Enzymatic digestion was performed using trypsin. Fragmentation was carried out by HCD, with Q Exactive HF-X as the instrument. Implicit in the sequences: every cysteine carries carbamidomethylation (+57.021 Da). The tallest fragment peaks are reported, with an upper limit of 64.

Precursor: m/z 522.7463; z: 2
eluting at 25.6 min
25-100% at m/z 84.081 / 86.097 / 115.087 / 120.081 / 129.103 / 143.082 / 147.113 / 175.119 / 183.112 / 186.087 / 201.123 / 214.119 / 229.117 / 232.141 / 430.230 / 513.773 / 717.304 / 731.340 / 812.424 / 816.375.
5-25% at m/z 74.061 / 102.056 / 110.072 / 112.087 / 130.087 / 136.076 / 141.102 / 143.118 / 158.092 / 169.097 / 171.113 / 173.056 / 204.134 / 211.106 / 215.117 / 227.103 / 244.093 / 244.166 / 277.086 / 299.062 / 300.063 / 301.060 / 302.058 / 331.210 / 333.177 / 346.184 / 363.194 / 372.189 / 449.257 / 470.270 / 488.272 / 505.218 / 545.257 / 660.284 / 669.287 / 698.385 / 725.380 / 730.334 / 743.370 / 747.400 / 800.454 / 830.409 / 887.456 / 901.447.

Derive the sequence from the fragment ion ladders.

The precursor has m/z 522.7463 and charge 2+, which gives a neutral mass of 1043.478 Da.

y ions read from the C-terminal end; the starting point is water plus a proton (19.018):
y1 147.113: +128.095 = K
y2 204.134: +57.021 = G
y3 333.177: +129.043 = E
y4 430.230: +97.053 = P
y5 545.257: +115.027 = D
y6 660.284: +115.027 = D
y7 717.304: +57.020 = G
y8 816.375: +99.071 = V
Gap between the last y ion and the whole peptide (MH+): 228.11 = possibly D + L/I, or E + V, or M + P

Sequence with mass gaps: <gap 228.11>VGDDPEGK.

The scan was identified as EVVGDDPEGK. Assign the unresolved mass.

EV weighs 228.111, for the gap of 228.11.
Its calculated mass is 1043.477 Da, and the precursor gives 1043.478.

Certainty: 0.99
Assigned peaks:
  201.123 a(2)
  717.304 y(7)
  129.103 y(1)-18
  430.230 y(4)
  229.117 b(2)
  816.375 y(8)
  84.081 Imm-K-17
  147.113 y(1)
  204.134 y(2)
  545.257 y(5)
  211.106 b(2)-18
  102.056 a(1)
  333.177 y(3)
  130.087 y(1)-17
  660.284 y(6)